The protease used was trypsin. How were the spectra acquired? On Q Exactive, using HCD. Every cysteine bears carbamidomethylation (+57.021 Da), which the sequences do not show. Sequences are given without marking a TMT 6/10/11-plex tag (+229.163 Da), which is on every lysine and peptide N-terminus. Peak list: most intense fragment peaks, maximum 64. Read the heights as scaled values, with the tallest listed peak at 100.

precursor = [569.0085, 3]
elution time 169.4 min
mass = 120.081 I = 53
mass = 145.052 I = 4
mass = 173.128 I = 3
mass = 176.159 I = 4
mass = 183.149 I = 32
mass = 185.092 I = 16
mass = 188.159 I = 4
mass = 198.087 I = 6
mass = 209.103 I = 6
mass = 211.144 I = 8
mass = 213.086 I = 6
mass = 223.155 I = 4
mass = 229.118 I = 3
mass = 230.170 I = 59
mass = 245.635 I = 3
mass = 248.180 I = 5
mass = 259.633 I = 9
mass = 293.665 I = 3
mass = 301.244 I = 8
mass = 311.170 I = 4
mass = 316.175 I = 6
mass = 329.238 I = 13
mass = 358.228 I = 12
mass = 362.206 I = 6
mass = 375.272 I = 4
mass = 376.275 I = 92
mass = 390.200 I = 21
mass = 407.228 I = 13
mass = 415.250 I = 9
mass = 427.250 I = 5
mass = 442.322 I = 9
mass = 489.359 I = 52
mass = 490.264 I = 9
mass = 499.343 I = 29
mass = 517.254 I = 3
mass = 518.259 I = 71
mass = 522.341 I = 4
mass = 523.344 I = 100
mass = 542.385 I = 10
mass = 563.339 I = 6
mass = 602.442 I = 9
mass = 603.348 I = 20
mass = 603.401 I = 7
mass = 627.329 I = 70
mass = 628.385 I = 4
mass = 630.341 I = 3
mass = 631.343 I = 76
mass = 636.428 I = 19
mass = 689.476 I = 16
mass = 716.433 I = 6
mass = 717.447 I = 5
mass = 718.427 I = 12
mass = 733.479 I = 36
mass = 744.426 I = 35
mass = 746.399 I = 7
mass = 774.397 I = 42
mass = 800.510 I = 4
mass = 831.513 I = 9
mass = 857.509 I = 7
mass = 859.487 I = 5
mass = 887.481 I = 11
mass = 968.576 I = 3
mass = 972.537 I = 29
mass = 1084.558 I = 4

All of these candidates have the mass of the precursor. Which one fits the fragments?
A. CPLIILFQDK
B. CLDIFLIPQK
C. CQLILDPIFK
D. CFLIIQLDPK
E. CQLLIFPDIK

Option C. Tally of matched b and y ions: 2 for A, 2 for B, 10 for C, 3 for D and 7 for E.

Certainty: firm, 99%
Annotation: 120.08 [immonium F] | 183.15 [int(PI-CO)] | 185.09 [int(DP-CO)] | 211.14 [int(PI)] | 213.09 [int(DP)] | 229.12 [int(LD)] | 230.17 [cleaved tag] | 362.21 [a1] | 376.28 [y1] | 390.20 [b1] | 490.26 [a2] | 518.26 [b2] | 523.34 [y2] | 603.35 [a3] | 631.34 [b3] | 636.43 [y3] | 716.43 [a4] | 733.48 [y4] | 744.43 [b4] | 857.51 [b5] | 972.54 [b6]